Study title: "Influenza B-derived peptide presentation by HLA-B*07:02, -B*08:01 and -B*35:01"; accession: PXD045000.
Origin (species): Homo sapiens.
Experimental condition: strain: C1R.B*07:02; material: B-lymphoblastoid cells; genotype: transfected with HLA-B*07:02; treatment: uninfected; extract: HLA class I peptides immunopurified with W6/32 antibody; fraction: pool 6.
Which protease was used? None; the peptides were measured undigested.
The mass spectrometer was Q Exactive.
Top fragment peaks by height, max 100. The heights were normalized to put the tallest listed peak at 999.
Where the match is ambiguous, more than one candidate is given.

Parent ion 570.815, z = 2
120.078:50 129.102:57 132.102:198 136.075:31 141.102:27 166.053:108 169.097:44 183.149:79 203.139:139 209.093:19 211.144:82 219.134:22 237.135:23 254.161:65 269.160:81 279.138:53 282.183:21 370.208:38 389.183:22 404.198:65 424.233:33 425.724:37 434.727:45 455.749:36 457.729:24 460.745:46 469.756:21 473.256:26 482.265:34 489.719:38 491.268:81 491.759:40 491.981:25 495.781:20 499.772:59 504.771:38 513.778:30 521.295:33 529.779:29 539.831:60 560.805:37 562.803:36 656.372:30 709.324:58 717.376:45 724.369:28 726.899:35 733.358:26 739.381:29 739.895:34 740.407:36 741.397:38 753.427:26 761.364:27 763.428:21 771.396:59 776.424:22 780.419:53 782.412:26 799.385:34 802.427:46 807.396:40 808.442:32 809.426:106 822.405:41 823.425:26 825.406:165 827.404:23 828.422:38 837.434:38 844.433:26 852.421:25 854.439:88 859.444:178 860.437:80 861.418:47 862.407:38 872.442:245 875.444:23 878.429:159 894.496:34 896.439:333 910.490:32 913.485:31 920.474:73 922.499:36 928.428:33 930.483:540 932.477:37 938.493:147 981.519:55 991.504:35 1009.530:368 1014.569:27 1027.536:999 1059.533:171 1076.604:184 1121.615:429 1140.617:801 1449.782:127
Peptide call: LPAGPRGMGTAL
Certainty: 0.99
Alternatives: -
Elemental formula: C49H85N15O14S; Monoisotopic mass: 1139.6121 Da; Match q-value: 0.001; From protein: Prohibitin-2 (PHB2, Q99623); Location: 12-23; Species: Homo sapiens; Observed mass: 1139.615 Da; Residues the ladder does not order: P5-M8
Interpreted peaks: 1027.536 -> y11, 1140.617 -> parent, 930.483 -> y10, 1009.530 -> b11, 132.102 -> y1, 859.444 -> y9, 938.493 -> b10, 203.139 -> y2, 211.144 -> b2, 183.149 -> a2, 920.474 -> b10-H2O, 780.419 -> b8, 460.745 -> b10-H2O^2+, 802.427 -> y8, 837.434 -> b9, 991.504 -> b11-H2O, 910.490 -> a10, 282.183 -> b3